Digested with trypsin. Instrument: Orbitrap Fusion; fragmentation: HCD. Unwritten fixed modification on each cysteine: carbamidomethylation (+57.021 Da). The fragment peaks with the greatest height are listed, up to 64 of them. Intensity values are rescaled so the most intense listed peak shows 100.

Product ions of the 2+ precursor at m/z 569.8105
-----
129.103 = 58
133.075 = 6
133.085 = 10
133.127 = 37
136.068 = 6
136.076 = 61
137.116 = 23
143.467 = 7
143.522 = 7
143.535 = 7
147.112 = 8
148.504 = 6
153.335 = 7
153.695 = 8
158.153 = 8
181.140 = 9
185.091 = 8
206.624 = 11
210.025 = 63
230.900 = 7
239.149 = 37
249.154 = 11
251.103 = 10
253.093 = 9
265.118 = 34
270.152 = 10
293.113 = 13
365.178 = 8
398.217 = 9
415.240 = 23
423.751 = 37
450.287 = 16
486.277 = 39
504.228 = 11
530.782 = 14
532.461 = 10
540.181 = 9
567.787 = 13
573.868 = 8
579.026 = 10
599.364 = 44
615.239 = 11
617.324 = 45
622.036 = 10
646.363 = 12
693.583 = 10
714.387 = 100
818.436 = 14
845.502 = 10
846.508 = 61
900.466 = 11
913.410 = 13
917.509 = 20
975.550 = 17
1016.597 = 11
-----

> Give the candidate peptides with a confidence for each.
YEK[Label:2H(4)]DIAAYR[Label:13C(6)]
ID confidence: 0.99
Also possible: none in contention

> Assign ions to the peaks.
immonium Y at 136.076, y1 at 181.140, a2 at 265.118, b2 at 293.113, b7^2 at 398.217, y3 at 415.240, y4 at 486.277, y5 at 599.364, y6 at 714.387, y7 at 846.508, y8 at 975.550

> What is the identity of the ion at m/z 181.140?
The peak at m/z 181.140 belongs to y1, i.e. the last residue (R), charge 1+.

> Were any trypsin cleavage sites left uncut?
No site was missed.

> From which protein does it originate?
High mobility group protein B1 (HMGB1, P09429), residues 155 to 163; number of other genes with the same peptide: 1.

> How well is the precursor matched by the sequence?
Theoretical m/z 569.8105; mass error +0.1 ppm.